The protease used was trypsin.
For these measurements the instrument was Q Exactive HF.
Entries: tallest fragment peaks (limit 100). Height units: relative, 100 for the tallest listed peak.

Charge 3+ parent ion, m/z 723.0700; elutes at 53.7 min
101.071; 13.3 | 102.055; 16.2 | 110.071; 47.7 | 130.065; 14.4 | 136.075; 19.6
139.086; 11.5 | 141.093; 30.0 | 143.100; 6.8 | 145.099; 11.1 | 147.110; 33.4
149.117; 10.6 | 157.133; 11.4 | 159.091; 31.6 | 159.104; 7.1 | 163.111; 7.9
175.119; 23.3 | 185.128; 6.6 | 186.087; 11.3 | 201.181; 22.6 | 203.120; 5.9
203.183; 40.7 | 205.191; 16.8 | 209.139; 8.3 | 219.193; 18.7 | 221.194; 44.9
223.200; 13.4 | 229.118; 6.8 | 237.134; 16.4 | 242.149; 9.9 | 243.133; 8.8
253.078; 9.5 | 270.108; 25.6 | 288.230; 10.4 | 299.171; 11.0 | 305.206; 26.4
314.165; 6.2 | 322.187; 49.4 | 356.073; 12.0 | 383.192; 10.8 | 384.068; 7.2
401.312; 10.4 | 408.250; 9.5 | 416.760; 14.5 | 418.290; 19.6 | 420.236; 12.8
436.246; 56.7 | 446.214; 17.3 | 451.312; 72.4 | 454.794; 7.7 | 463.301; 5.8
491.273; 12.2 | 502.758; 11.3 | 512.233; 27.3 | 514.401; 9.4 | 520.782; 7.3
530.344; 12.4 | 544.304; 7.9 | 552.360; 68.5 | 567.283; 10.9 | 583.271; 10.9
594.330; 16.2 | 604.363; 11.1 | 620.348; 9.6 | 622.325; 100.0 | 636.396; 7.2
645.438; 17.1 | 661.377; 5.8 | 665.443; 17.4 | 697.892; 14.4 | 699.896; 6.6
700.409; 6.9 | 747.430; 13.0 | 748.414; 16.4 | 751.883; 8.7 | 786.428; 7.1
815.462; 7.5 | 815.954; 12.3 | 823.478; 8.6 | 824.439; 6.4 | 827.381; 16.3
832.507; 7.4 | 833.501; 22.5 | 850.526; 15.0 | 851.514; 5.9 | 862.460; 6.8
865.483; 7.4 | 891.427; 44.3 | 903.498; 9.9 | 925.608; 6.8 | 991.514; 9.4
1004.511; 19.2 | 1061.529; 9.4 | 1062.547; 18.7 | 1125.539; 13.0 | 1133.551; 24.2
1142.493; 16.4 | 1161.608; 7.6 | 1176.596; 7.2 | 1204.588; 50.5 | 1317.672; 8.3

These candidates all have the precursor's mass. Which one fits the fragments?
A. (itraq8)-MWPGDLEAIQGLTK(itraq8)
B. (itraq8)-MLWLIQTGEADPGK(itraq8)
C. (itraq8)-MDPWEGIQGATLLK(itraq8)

A, i.e. (itraq8)-MWPGDLEAIQGLTK(itraq8).

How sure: 0.99
Ion assignments: 101.07 [Q immonium]; 102.06 [E immonium]; 159.09 [W immonium]; 270.11 [internal PGD]; 299.17 [internal IQG]; 383.19 [internal PGDL]; 408.25 [a_1]; 416.76 [y_5-H2O(2+)]; 436.25 [b_1]; 451.31 [y_1]; 512.23 [internal PGDLE]; 552.36 [y_2]; 583.27 [internal PGDLEA]; 594.33 [a_2]; 622.33 [b_2]; 665.44 [y_3]; 832.51 [y_5-H2O]; 833.50 [y_5-NH3]; 850.53 [y_5]; 891.43 [b_5]; 1004.51 [b_6]; 1133.55 [b_7]; 1176.60 [a_8]; 1204.59 [b_8]; 1317.67 [b_9]